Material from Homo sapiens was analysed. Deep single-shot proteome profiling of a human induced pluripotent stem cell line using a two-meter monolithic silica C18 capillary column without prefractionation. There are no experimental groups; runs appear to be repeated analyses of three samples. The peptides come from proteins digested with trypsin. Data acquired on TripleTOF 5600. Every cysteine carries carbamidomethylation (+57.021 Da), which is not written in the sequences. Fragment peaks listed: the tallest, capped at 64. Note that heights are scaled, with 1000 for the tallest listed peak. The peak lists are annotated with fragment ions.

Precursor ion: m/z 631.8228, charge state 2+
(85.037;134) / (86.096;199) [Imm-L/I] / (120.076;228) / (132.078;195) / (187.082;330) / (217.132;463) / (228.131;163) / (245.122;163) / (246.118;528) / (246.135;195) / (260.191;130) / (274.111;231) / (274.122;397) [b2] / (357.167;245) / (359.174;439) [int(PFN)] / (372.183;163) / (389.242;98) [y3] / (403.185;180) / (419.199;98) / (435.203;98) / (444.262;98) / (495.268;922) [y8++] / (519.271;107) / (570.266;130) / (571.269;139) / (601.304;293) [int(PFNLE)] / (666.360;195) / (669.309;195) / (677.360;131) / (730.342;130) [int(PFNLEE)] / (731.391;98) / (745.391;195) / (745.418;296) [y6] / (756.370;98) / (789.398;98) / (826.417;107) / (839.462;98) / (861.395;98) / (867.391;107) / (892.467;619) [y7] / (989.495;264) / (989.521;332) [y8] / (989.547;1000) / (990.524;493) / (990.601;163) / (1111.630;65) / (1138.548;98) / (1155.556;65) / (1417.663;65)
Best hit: SWPFNLEEIK (probable)
Mods: none
Monoisotopic mass: 1261.6343 Da
Explained intensity: 33%
Backbone bonds with an ion: 4 of 9
Species: Homo sapiens